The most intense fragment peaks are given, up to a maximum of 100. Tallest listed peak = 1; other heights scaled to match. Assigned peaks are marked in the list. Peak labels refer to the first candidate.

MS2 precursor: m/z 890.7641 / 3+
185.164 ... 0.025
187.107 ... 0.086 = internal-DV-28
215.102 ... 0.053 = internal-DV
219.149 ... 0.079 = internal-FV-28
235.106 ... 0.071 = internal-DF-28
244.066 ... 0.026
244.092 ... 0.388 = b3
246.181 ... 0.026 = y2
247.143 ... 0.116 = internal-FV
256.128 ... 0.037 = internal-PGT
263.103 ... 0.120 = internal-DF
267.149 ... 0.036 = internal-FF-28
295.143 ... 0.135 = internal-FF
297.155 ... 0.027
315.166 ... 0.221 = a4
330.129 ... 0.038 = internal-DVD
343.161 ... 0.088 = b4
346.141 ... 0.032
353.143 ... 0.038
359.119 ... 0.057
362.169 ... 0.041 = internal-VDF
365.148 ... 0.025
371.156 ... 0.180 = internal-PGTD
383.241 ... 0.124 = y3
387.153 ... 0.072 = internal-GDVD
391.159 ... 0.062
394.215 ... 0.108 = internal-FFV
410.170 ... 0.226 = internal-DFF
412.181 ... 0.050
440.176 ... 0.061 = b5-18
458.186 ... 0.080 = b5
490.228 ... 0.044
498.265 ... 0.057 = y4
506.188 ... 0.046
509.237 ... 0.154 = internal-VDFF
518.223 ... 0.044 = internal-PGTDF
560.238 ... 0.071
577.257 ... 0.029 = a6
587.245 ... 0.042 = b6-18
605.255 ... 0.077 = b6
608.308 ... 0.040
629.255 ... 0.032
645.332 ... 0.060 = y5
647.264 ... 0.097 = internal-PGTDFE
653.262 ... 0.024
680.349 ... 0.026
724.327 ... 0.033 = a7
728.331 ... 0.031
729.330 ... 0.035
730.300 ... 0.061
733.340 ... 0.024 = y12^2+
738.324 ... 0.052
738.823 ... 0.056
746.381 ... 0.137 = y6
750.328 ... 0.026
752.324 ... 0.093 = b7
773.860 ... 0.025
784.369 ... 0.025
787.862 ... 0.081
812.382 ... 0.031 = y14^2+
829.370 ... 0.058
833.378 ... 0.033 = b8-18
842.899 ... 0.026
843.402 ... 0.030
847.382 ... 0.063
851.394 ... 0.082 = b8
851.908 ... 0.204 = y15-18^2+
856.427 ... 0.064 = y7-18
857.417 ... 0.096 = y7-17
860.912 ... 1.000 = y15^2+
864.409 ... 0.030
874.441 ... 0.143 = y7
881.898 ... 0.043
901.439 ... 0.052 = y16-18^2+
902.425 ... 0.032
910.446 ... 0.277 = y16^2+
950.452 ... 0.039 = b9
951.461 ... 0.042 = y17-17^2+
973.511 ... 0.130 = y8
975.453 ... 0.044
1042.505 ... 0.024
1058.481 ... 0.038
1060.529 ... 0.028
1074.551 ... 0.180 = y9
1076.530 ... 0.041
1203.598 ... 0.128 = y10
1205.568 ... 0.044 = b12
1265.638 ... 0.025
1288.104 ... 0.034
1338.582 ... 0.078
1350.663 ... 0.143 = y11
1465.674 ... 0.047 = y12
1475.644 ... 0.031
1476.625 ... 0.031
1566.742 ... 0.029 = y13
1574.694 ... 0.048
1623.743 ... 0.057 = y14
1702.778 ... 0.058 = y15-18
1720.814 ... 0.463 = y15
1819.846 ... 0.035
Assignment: AGDVDFFVVPGTDFETVQTFDHVK (very high, 99%)
PTMs: none
Precursor error: +2.1 ppm
Matched intensity: 79%
Backbone bonds with an ion: 20 of 23
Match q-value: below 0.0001
Protein: AppA (BATR1942_03325, A0ABM5LVI0)
Location: 256-279
Neutral mass: 2669.270 Da

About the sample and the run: Sampled organism(s): Bacillus atrophaeus ATCC 9372. Sample details: strain: ATCC 9372; material: spores; extract: SDS-PAGE single band, trypsin digest. Proteolytic enzyme: trypsin. Data acquired on Q Exactive HF.